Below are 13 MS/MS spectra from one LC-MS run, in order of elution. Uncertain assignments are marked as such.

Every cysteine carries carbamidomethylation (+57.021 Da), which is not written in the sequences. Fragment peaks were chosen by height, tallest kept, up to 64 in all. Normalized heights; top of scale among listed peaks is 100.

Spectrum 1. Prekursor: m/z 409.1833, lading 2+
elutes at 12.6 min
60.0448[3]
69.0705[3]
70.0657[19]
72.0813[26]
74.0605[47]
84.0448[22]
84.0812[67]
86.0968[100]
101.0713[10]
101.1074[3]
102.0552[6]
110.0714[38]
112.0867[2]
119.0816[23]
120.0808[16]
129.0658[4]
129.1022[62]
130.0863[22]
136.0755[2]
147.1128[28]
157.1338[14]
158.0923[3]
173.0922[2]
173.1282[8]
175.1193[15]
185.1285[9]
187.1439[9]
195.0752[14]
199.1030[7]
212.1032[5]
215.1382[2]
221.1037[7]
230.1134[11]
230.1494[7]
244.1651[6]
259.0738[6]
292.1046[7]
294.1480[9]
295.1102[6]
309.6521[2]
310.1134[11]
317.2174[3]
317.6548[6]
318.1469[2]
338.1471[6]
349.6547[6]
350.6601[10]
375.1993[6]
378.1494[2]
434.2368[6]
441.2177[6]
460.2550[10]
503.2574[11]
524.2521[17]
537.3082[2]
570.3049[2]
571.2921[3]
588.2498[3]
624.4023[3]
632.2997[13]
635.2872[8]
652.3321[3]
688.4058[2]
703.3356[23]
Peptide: no reliable match

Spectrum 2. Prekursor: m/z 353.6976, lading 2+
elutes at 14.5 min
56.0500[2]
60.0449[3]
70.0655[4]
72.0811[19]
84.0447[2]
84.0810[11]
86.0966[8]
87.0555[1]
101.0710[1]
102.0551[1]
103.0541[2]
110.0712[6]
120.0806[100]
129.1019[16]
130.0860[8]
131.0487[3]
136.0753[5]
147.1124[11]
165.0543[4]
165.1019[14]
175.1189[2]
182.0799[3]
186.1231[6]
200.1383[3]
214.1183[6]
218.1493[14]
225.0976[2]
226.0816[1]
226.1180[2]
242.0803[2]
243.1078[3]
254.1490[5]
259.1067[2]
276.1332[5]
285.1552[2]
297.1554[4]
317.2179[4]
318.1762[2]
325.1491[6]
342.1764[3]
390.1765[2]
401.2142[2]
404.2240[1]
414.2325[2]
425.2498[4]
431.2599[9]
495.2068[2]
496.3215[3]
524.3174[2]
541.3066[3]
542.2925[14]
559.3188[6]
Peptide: KAAMSAK
Confidence: long shot, 30%
Not ruled out: none of these (likely, 70%)
Fragment assignments:
56.0500[2] none
60.0449[3] Imm-S
70.0655[4] none
72.0811[19] none
84.0447[2] none
84.0810[11] Imm-K-NH3
86.0966[8] none
87.0555[1] none
101.0710[1] none
102.0551[1] none
103.0541[2] none
110.0712[6] none
120.0806[100] none
129.1019[16] y1-H2O
130.0860[8] y1-NH3
131.0487[3] none
136.0753[5] none
147.1124[11] y1
165.0543[4] none
165.1019[14] none
175.1189[2] none
182.0799[3] none
186.1231[6] none
200.1383[3] b2
214.1183[6] none
218.1493[14] y2
225.0976[2] none
226.0816[1] none
226.1180[2] none
242.0803[2] none
243.1078[3] none
254.1490[5] b3-NH3
259.1067[2] none
276.1332[5] none
285.1552[2] none
297.1554[4] none
317.2179[4] none
318.1762[2] none
325.1491[6] none
342.1764[3] none
390.1765[2] none
401.2142[2] none
404.2240[1] none
414.2325[2] none
425.2498[4] none
431.2599[9] none
495.2068[2] none
496.3215[3] none
524.3174[2] none
541.3066[3] none
542.2925[14] none
559.3188[6] none

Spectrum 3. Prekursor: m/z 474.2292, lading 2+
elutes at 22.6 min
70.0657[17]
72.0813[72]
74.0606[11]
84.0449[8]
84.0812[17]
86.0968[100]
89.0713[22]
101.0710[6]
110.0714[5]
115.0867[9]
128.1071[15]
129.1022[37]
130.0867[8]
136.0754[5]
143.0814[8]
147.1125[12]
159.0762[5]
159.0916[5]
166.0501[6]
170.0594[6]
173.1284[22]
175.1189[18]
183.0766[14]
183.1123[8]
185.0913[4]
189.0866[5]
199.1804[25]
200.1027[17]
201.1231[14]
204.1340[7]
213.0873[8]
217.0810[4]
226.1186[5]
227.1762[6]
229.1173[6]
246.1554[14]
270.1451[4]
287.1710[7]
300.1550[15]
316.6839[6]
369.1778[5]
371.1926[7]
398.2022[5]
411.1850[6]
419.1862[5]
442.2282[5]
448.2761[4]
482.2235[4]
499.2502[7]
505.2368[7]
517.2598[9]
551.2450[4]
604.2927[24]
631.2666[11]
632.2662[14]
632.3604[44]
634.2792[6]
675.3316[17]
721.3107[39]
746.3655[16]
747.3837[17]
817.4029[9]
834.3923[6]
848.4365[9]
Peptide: no confident match

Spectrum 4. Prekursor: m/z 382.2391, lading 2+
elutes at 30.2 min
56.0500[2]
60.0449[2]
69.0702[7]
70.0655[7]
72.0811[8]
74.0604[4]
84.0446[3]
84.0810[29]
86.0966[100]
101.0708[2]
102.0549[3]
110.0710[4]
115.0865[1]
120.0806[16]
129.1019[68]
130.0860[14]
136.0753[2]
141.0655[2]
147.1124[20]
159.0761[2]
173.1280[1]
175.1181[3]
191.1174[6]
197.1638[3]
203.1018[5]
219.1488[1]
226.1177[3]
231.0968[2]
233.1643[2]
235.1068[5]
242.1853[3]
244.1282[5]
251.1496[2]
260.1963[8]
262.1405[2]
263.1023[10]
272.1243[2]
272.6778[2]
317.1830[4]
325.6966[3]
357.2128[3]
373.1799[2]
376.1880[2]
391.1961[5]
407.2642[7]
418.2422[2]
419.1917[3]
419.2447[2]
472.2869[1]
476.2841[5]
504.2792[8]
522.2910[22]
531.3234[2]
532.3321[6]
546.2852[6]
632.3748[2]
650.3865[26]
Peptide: unassigned

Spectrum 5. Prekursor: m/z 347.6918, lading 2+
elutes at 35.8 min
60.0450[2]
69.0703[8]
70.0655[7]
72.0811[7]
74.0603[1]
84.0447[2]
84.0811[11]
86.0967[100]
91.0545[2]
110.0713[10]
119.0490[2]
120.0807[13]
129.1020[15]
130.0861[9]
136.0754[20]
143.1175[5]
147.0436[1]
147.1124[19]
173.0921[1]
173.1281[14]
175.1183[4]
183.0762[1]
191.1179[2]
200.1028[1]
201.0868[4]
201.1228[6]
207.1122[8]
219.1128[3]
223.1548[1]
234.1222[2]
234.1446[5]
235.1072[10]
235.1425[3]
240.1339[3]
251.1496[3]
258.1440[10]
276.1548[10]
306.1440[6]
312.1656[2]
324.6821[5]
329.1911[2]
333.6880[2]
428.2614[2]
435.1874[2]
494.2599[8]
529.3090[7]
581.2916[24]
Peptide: no reliable match

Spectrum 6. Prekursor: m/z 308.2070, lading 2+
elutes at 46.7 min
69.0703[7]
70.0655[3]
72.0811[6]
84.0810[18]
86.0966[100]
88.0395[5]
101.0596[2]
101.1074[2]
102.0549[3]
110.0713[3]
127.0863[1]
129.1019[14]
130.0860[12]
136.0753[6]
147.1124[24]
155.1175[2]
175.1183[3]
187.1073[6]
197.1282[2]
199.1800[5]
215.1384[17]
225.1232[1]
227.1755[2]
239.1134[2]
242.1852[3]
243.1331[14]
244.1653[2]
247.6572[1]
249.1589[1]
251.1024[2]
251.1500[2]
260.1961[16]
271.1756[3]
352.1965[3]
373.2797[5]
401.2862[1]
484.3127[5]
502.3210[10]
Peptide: unknown

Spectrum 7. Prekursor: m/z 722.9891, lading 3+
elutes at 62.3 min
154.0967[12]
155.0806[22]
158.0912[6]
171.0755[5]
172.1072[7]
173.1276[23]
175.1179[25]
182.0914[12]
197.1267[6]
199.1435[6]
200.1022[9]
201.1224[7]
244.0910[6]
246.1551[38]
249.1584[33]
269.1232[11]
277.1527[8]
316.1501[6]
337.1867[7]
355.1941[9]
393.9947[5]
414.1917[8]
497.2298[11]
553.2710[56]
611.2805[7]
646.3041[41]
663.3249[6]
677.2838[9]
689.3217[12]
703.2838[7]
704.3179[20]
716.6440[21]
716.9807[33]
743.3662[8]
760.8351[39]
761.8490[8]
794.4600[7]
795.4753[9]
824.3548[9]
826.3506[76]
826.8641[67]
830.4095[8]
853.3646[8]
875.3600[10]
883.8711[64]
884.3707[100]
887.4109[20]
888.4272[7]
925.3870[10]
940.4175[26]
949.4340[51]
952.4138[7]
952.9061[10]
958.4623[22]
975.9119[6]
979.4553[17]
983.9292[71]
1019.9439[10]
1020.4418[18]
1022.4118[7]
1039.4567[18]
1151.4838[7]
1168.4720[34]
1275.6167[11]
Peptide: no reliable match

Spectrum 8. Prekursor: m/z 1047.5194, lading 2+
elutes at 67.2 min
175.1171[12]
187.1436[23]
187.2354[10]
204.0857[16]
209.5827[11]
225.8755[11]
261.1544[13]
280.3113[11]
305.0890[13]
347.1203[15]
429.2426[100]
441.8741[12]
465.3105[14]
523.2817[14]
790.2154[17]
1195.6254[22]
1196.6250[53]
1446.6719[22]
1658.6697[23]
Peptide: none found

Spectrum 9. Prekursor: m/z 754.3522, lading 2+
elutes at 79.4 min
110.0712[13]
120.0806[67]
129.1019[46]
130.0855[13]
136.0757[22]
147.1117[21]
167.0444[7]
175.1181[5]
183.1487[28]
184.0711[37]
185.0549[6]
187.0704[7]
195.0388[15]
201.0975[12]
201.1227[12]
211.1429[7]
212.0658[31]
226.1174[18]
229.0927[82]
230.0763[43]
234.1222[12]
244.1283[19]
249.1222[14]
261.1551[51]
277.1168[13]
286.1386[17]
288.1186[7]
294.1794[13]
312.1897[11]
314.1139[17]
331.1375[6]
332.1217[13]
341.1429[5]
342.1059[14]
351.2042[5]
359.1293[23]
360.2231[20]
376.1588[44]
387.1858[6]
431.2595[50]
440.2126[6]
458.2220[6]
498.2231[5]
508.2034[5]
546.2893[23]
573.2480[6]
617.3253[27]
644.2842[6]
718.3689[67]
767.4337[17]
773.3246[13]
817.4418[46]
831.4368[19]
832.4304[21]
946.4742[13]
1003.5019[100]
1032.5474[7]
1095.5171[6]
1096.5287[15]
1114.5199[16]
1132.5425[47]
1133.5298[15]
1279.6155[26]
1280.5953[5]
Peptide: none found

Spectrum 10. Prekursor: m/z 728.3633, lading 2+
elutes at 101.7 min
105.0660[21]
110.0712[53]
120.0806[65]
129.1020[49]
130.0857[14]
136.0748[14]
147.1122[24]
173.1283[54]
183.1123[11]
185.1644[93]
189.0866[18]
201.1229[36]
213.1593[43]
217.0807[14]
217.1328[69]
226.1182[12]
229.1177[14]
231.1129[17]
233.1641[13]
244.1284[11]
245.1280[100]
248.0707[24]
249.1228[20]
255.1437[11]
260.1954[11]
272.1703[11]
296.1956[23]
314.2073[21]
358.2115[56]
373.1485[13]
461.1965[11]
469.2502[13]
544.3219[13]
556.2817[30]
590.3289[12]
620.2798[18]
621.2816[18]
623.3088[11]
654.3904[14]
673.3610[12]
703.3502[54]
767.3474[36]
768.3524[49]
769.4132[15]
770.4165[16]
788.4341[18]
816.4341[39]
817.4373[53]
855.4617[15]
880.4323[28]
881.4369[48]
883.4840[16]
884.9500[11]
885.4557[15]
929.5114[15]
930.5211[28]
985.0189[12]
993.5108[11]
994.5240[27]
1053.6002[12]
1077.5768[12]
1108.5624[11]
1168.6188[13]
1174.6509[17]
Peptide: not identified

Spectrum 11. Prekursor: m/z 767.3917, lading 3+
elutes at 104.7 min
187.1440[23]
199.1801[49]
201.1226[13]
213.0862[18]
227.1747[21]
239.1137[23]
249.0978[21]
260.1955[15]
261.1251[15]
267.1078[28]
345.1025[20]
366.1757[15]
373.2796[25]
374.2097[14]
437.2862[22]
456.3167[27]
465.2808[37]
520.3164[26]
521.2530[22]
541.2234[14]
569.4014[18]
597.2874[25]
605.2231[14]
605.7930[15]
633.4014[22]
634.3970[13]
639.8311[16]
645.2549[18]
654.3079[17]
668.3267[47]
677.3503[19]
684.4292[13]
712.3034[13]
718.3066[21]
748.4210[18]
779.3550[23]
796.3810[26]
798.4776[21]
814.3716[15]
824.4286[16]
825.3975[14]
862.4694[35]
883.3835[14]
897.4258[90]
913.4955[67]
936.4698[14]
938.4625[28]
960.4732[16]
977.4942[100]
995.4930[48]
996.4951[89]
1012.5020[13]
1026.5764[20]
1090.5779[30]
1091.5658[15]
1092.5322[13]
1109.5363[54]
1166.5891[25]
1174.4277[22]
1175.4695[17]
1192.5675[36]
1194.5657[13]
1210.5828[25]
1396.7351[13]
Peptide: unassigned

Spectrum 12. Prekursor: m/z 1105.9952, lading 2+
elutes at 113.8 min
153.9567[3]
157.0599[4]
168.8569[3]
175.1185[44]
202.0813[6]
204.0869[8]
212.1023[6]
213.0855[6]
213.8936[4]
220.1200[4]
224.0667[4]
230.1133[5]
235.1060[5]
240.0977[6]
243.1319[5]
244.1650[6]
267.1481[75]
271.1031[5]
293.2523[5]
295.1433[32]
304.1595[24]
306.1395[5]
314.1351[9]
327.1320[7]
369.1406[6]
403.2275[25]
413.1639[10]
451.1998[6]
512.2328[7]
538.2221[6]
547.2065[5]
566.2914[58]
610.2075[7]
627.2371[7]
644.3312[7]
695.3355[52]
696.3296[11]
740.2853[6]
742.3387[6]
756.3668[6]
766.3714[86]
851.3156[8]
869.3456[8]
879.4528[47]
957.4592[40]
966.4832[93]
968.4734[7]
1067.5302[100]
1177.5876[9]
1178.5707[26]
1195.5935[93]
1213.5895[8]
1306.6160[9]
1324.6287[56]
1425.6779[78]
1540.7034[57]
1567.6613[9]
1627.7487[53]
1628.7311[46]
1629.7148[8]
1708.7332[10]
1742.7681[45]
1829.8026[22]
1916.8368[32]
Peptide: unknown
Part of the spectrum fits: FFSSNSDTEQTSLAEYVER, charge 2, m/z 1105.50; its peaks: y1 175.1185, b2 295.1433, y2 304.1595, y3 403.2275, y4 566.2914, y5 695.3355, y6 766.3714, y7 879.4528, y8 966.4832, y9 1067.5302, y10 1195.5935, y12 1425.6779, y13 1540.7034, y14 1627.7487

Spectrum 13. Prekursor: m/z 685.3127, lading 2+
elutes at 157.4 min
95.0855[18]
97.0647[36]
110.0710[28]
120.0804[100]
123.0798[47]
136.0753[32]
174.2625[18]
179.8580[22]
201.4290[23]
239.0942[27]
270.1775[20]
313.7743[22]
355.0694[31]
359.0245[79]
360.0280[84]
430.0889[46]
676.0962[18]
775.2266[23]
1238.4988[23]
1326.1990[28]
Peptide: none found

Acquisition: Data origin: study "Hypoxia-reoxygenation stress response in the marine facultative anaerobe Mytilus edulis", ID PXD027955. The analysed material came from Mytilus edulis. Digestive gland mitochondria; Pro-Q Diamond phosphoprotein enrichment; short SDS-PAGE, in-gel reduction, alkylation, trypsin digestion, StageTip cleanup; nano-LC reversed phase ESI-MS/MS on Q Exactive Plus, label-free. Sample details: material: digestive gland mitochondria; extract: phosphoprotein enrichment; treatment: hypoxia-reoxygenation (10 min anoxia, 15 min reoxygenation). Protein cleavage by trypsin.